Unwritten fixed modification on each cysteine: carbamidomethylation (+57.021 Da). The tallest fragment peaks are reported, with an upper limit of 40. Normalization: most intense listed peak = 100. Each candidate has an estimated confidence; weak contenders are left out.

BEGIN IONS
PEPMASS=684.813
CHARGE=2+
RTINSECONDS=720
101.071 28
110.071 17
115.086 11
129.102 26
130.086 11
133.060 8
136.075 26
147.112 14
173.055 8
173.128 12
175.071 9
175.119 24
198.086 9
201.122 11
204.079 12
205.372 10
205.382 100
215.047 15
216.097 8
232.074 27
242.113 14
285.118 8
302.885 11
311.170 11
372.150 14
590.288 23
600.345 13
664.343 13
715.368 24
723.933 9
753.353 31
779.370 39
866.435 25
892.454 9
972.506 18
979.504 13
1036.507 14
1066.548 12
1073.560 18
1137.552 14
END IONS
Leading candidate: ACTGSLN(+0.98)M(+15.99)TLQR
Posterior probability: 95%
Elemental formula: C53H93N17O21S2
Matched intensity: 35%
Bond coverage: 6 of 11
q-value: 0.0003
Protein: PDZ and LIM domain protein 5 (Pdlim5, Q8CI51)
Species: Mus musculus
Observed mass: 1367.611 Da
Order taken from the database: A1-C2, G4-S5, M8-Q11
Fragment ions: y1 = 175.119; y5 = 664.343; y6 = 779.370; y7 = 892.454; y9 = 1036.507; y10 = 1137.552; b2 = 232.074; y5-CH4SO = 600.345; y6-CH4SO = 715.368; y9-CH4SO = 972.506; y10-CH4SO = 1073.560; a2 = 204.079; imm. Q = 101.071

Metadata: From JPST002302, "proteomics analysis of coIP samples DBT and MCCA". Organism(s): Mus musculus. Recorded for this sample: genotype: wild type; treatment: anti-MCCA antibody pull-down. Proteins were proteolysed with trypsin. Setup: Q Exactive, HCD.